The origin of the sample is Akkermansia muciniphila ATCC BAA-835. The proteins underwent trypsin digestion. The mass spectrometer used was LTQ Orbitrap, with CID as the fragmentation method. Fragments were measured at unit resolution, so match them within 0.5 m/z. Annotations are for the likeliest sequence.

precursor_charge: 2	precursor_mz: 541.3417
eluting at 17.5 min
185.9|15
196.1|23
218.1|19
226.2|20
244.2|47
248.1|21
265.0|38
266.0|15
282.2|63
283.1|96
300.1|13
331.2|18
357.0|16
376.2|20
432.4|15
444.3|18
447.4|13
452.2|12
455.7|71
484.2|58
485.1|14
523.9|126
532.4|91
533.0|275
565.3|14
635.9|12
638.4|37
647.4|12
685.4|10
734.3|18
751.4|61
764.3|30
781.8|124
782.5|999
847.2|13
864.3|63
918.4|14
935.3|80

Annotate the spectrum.
y2 = 218.1, b3-H2O = 282.2, b3-NH3 = 283.1, y3 = 331.2, b7^2 = 376.2, y4 = 444.3, y8^2 = 455.7, y9^2 = 484.2, parent-H2O^2 = 532.4, b6 = 638.4, b7 = 751.4, y7 = 782.5

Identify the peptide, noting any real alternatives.
NGKPQLIIAK - 99%

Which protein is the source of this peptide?
Transketolase (Amuc_0530, B2UNZ8), residues 247 to 256.